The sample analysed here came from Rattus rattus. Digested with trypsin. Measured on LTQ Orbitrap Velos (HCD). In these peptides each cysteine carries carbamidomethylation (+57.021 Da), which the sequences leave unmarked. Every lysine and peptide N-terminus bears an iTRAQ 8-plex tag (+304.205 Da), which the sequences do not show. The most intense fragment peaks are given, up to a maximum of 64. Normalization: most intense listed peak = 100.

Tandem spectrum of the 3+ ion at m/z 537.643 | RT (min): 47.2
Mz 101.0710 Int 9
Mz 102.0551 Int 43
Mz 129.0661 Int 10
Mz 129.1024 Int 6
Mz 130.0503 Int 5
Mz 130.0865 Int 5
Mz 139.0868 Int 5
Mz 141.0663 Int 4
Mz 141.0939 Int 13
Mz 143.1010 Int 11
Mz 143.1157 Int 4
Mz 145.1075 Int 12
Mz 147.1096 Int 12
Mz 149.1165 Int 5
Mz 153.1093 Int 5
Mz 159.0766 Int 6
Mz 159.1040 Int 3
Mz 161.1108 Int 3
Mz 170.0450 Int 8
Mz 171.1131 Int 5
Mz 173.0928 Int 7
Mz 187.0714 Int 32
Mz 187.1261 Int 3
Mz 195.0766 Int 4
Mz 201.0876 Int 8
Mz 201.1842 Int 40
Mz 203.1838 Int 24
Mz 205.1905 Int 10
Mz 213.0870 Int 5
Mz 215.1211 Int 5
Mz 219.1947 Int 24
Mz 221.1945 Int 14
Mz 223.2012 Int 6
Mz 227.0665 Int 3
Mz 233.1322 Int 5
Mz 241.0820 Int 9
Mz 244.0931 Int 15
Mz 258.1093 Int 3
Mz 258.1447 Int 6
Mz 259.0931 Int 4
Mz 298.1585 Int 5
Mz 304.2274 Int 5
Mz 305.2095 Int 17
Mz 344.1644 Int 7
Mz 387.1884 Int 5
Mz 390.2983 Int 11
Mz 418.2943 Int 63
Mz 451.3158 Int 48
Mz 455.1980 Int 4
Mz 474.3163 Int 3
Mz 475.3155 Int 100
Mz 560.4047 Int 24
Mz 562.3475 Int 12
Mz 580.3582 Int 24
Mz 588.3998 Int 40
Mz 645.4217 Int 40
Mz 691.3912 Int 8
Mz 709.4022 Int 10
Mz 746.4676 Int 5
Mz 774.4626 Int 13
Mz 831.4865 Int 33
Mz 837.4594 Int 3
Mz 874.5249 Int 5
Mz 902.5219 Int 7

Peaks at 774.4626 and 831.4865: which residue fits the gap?
The distance between the peaks is 57.0239, which fits the residue mass of glycine (G), 57.0215.

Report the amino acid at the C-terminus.
Lysine [K].

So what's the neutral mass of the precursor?
Evaluating 3 × (m/z − 1.00728) gives 1609.907 Da.

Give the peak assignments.
451.3158 y(1) +K; 580.3582 y(2) +E; 709.4022 y(3) +E; 837.4594 y(5) +GA; 418.2943 b(1) +L; 475.3155 b(2) +G; 588.3998 b(3) +L; 645.4217 b(4) +G; 774.4626 b(5) +E; 831.4865 b(6) +G; 902.5219 b(7) +A; 562.3475 y(2)-H2O; 691.3912 y(3)-H2O; 390.2983 a(1); 560.4047 a(3); 746.4676 a(5); 874.5249 a(7); 101.0710 internal-GA-CO; 129.0661 internal-GA; 143.1157 internal-GL-CO; 159.0766 internal-GE-CO; 171.1131 internal-GL; 173.0928 internal-AE-CO; 187.0714 internal-GE; 201.0876 internal-AE; 241.0820 internal-EE-H2O; 244.0931 internal-GEG; 258.1093 internal-EGA; 259.0931 internal-EE; 102.0551 Imm-E; 305.2095 whole tag

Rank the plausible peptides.
LGLGEGAEEK
Estimated confidence: 99%

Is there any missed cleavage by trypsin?
No missed cleavages.

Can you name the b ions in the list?
b1, b2, b3, b4, b5, b6 and b7.

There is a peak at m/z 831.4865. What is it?
That peak, m/z 831.4865, is b(6): the first 6 residues (LGLGEG), charge 1+.

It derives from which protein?
Regulator of chromosome condensation 1 (Rcc1, A0A8I6AEW5, Rattus norvegicus), residues 407 to 416.